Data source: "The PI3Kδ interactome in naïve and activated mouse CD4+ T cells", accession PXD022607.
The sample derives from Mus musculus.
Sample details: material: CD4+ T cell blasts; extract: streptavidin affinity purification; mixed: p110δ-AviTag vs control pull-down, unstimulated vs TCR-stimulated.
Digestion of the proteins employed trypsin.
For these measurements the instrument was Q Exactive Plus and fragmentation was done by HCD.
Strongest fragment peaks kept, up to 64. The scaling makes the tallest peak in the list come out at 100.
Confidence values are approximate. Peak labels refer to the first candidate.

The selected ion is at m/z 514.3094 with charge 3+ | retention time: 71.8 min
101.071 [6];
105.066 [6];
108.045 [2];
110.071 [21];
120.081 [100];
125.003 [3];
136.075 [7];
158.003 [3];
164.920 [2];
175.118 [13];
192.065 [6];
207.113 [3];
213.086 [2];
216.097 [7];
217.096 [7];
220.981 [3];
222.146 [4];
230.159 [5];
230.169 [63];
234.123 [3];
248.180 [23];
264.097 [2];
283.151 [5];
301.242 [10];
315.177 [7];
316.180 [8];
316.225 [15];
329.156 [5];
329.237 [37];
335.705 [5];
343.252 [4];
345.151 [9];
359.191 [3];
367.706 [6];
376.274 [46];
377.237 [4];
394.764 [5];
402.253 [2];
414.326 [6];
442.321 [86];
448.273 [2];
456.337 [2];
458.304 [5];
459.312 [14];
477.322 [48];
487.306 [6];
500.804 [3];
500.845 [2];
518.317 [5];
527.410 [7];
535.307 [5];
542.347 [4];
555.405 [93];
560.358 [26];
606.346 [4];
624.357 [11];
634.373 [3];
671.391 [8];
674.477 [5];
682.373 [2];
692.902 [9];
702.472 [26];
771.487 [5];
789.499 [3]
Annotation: 101.071: immonium Q | 120.081: immonium F | 216.097: internal SQ | 230.159: y2-H2O²⁺ | 230.169: tag ion | 301.242: a1 | 329.237: b1 | 367.706: y4-H2O²⁺ | 376.274: y1 | 414.326: a2 | 442.321: b2 | 459.312: y2-H2O | 477.322: y2 | 527.410: a3 | 555.405: b3 | 560.358: y3-CH4SO | 606.346: y3-H2O | 624.357: y3 | 674.477: a4 | 702.472: b4 | 771.487: b5-H2O | 789.499: b5
Leading candidate: [+229.1629]-VLIFSQM[+15.9949]TK[+229.1629]
Estimated probability: 99%
Competing matches: none close
Calculated monoisotopic mass: 1539.9100 Da | Mass error: -2.4 ppm | Share of listed intensity explained: 72% | Neutral mass: 1539.906 Da | Order not fixed by the main ion series: none